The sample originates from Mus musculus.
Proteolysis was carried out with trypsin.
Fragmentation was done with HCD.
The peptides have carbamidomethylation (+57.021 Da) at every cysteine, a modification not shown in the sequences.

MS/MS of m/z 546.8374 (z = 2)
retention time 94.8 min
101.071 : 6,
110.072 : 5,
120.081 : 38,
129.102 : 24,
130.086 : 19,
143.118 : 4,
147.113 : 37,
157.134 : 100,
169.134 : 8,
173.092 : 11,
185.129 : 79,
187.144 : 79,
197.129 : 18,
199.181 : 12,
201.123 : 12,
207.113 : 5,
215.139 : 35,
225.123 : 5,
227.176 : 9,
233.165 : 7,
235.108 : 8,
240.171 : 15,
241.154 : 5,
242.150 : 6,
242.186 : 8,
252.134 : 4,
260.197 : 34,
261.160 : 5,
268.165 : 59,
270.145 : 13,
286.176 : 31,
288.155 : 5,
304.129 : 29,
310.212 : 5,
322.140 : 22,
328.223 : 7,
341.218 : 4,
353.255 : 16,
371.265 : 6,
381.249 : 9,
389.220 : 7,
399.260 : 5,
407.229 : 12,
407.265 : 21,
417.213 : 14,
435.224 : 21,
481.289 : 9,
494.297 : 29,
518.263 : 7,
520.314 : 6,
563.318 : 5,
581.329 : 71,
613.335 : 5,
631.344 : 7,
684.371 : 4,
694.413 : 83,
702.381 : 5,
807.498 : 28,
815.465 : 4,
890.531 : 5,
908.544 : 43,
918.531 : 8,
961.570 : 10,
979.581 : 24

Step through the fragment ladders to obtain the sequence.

Precursor m/z 546.8374, charge 2+, neutral mass 1091.660 Da.

In the y series, reading runs from the C-terminus and begins at water plus a proton (19.018):
y1 147.113: +128.095 = K
y2 260.197: +113.084 = L/I
y3 407.265: +147.068 = F
y4 494.297: +87.032 = S
y5 581.329: +87.032 = S
y6 694.413: +113.084 = L/I
y7 807.498: +113.085 = L/I
y8 908.544: +101.046 = T
y9 979.581: +71.037 = A
Final y -> MH+: 113.09 = L/I

Reading from the N-terminal end, the b series starts at a proton (1.007):
b2 185.129: +184.122 = a gap that may be A + L/I (this step gives no order)
b3 286.176: +101.047 = T
b4 399.260: +113.084 = L/I

Result: IATLISSFLK, 1091.659 Da (calculated). Caveat: nothing in these steps tells L from I.

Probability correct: 99%
Fragment matches: [(147.113, "y(1)"), (260.197, "y(2)"), (407.265, "y(3)"), (494.297, "y(4)"), (581.329, "y(5)"), (694.413, "y(6)"), (807.498, "y(7)"), (908.544, "y(8)"), (979.581, "y(9)"), (185.129, "b(2)"), (286.176, "b(3)"), (399.260, "b(4)"), (129.102, "y(1)-H2O"), (130.086, "y(1)-NH3"), (242.186, "y(2)-H2O"), (563.318, "y(5)-H2O"), (890.531, "y(8)-H2O"), (961.570, "y(9)-H2O"), (481.289, "y(9)-H2O^2"), (268.165, "b(3)-H2O"), (381.249, "b(4)-H2O"), (815.465, "b(8)-H2O"), (157.134, "a(2)"), (371.265, "a(4)"), (173.092, "AT internal"), (187.144, "TL-CO internal"), (197.129, "TL-H2O internal"), (199.181, "LI-CO internal"), (201.123, "IS internal"), (207.113, "SF-CO internal"), (215.139, "TL internal"), (227.176, "LI internal"), (233.165, "FL-CO internal"), (235.108, "SF internal"), (261.160, "FL internal"), (270.145, "ISS-H2O internal"), (288.155, "ISS internal"), (304.129, "SSF-H2O internal"), (310.212, "TLI-H2O internal"), (322.140, "SSF internal"), (328.223, "TLI internal"), (435.224, "ISSF internal"), (120.081, "Imm-F")]